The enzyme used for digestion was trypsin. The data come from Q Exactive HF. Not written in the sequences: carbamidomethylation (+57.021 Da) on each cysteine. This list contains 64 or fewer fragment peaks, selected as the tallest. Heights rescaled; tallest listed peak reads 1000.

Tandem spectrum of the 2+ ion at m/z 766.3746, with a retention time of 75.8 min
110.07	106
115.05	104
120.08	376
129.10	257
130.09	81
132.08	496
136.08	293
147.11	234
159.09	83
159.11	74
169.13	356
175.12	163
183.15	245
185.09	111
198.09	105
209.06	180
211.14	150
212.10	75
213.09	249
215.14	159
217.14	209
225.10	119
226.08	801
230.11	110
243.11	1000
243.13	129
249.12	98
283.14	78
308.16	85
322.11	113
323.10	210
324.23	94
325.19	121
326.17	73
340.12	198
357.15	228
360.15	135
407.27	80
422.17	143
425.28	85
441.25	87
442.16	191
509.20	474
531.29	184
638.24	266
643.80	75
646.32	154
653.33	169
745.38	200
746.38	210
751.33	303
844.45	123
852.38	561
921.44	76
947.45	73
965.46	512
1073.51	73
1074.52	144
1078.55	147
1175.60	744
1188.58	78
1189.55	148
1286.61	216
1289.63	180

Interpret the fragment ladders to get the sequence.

The precursor sits at m/z 766.3746 with charge 2+, so the neutral mass is 1530.735 Da.

y ions, from the C-terminus, starting at water plus a proton (19.018):
y1 147.11: +128.09 = K
y3 422.17: +275.06 = a mass that would fit C(+57.02) + D
y4 509.20: +87.03 = S
y5 638.24: +129.04 = E
y6 751.33: +113.09 = L/I
y7 852.38: +101.05 = T
y8 965.46: +113.08 = L/I
y9 1078.55: +113.09 = L/I
y10 1175.60: +97.05 = P
y11 1289.63: +114.03 = N
How far from the last y ion to MH+? 242.11 = a mass that would fit E + L/I, or N + Q

b series, read from the N-terminus, beginning at a proton (1.007):
b2 243.11: +242.10 = a mass that would fit N + Q
b3 357.15: +114.04 = N

Reading, N- to C-terminus: [242.10 Da]NPLLTLES[275.06 Da]K (unresolved stretches are given as masses). L = Leu or Ile.

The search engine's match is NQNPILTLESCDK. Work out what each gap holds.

The gap of 242.10 is NQ, calculated 242.102.
The gap of 275.06 is C(cam)D, calculated 275.058.
Total: 1530.735 Da calculated, 1530.735 Da from the precursor.

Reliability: 0.99
Ion assignments:
147.11,y1
422.17,y3
509.20,y4
638.24,y5
751.33,y6
852.38,y7
965.46,y8
1078.55,y9
1175.60,y10
1289.63,y11
243.11,b2
357.15,b3
129.10,y1-18
130.09,y1-17
947.45,y8-18
225.10,b2-18
226.08,b2-17
340.12,b3-17
183.15,internal PI-28
211.14,internal PI
212.10,internal NP
215.14,internal LT
243.13,internal LE
324.23,internal PIL
325.19,internal NPI
425.28,internal PILT